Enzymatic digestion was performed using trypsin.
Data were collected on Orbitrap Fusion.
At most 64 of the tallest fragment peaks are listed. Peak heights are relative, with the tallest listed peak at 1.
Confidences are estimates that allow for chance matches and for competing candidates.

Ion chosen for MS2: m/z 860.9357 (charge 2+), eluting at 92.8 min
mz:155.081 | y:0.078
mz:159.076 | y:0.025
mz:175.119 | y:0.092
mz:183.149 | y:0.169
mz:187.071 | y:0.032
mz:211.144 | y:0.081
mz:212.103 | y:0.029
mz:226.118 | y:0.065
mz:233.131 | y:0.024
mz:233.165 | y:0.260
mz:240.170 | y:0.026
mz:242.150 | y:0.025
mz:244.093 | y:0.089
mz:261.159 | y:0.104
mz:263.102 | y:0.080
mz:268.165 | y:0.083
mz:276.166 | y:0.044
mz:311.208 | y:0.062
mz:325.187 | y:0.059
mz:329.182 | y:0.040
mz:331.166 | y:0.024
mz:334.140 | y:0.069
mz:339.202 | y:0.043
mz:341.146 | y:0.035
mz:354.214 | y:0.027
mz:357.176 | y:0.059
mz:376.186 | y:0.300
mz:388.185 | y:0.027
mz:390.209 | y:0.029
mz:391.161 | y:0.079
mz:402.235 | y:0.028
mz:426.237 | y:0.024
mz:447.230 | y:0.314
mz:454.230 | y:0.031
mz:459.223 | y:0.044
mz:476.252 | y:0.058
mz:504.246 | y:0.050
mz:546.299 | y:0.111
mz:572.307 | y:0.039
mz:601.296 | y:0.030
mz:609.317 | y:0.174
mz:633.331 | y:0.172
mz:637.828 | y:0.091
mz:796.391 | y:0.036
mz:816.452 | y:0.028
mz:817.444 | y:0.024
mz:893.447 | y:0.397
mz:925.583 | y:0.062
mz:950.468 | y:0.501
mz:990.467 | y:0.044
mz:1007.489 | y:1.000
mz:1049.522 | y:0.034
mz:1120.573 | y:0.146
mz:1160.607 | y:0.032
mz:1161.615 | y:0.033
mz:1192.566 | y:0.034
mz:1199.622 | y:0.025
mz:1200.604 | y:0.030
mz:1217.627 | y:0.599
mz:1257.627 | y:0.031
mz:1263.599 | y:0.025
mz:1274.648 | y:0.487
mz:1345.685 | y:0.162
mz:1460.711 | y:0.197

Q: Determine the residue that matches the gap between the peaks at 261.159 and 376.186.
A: Observed difference: 115.027. Matching residue: aspartate (D). Residue mass: 115.027.

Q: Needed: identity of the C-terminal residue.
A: The residue is arginine (R).

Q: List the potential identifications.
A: IFDAGPLGGPYSVGNTR, 99%

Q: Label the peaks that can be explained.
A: 155.081 = int(GP); 159.076 = int(DA-CO); 175.119 = y_1; 183.149 = int(PL-CO); 187.071 = int(DA); 211.144 = int(PL); 212.103 = int(GGP); 226.118 = int(AGP); 233.165 = a_2; 244.093 = int(DAG); 261.159 = b_2; 263.102 = int(FD); 268.165 = int(GPL); 276.166 = y_2; 325.187 = int(GPLG); 334.140 = int(FDA); 339.202 = int(AGPL); 341.146 = int(DAGP); 376.186 = b_3; 390.209 = y_3; 391.161 = int(FDAG); 476.252 = a_5; 504.246 = b_5; 546.299 = y_5; 601.296 = b_6; 609.317 = y_12++; 633.331 = y_6; 637.828 = y_13++; 796.391 = y_7; 893.447 = y_8; 950.468 = y_9; 990.467 = y_10-NH3; 1007.489 = y_10; 1120.573 = y_11; 1199.622 = y_12-H2O; 1200.604 = y_12-NH3; 1217.627 = y_12; 1257.627 = y_13-NH3; 1274.648 = b_13; 1345.685 = y_14; 1460.711 = y_15

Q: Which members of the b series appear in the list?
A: b2, b3, b5, b6 and b13.

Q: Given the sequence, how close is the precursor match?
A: The calculated m/z equals 860.9363; accordingly, the error equals -0.7 ppm.

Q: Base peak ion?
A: m/z 1007.489 is assigned as y_10, that is, the last 10 residues (GGPYSVGNTR), charge 1+.